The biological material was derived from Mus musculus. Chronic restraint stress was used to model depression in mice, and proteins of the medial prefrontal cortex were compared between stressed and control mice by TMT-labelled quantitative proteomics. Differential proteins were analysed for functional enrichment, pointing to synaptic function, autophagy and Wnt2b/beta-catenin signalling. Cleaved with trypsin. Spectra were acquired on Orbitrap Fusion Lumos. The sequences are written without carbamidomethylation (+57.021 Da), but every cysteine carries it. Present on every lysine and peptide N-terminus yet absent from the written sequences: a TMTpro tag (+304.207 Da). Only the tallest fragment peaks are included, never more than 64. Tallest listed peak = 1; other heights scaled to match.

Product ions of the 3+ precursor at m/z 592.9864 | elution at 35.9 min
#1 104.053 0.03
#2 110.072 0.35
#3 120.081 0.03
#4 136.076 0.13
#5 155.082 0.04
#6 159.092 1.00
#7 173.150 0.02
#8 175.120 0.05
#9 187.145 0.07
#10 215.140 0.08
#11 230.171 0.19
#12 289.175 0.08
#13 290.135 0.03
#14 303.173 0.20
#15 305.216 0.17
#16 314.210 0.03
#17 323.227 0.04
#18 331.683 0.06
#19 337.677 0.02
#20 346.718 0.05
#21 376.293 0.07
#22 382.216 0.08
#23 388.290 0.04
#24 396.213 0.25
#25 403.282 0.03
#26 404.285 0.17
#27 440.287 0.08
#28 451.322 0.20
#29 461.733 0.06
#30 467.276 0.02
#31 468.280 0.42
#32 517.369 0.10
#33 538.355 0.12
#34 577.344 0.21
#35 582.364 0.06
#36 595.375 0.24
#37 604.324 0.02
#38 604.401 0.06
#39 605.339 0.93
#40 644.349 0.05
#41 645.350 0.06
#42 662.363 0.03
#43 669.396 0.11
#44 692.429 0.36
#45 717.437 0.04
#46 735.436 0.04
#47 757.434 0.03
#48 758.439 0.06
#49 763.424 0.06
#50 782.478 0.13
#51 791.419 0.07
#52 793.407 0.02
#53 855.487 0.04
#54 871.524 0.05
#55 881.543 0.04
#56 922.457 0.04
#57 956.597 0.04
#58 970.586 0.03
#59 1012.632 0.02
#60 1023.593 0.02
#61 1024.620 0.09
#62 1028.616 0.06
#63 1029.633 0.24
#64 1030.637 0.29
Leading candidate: YHWMYPGSK, 99%
Chemical formula: C72[13C]14H123N15[15N]4O19S
Share of listed intensity explained: 64%
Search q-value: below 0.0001
From protein: Neuronal membrane glycoprotein M6-b (Gpm6b, P35803)
Residues: 32-40
Fragment matches: 451.322 y1 +K, 538.355 y2 +S, 595.375 y3 +G, 692.429 y4 +P, 346.718 y4++, 855.487 y5 +Y, 468.280 b1 +Y, 605.339 b2 +H, 303.173 b2++, 791.419 b3 +W, 396.213 b3++, 922.457 b4 +M, 461.733 b4++, 440.287 a1, 577.344 a2, 763.424 a3, 155.082 int(PG), 104.053 imm. M, 110.072 imm. H, 136.076 imm. Y, 159.092 imm. W, 305.216 tag ion